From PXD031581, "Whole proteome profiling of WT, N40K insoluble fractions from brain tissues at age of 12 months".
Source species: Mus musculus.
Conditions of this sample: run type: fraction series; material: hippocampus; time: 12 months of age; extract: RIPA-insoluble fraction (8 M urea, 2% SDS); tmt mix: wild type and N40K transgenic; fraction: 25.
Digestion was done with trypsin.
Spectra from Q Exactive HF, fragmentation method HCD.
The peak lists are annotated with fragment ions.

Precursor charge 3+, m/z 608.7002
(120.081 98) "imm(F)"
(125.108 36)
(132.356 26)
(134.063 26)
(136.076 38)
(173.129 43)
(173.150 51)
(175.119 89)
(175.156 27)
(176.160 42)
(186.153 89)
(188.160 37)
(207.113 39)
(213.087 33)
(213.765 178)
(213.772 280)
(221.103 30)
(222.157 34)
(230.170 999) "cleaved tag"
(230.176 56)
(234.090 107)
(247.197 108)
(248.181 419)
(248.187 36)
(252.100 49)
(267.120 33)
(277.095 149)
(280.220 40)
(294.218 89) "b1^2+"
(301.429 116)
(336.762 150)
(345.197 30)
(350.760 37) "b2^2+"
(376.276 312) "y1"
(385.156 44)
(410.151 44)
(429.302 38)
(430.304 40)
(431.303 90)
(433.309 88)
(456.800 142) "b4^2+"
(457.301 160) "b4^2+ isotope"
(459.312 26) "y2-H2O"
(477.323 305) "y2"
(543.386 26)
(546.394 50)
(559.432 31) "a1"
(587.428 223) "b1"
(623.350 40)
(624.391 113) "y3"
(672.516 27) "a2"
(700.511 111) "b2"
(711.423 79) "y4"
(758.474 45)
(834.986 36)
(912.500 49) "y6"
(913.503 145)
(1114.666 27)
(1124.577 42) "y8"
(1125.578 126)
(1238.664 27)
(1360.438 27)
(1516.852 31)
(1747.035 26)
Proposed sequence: (tmt)-K(tmt)LPDSNSFTK(tmt)
Est. probability: 99%
Modified residues: a TMT 6/10/11-plex tag on the N-terminus, a TMT 6/10/11-plex tag on K1 and a TMT 6/10/11-plex tag on K10
Calculated monoisotopic mass: 1823.0761 Da
Share of listed intensity explained: 46%
Protein match: 480-kDa ankyrinG (Ank3, W6PPR4)
Position in protein: 1837-1846
Organism: Mus musculus
Precursor neutral mass: 1823.079 Da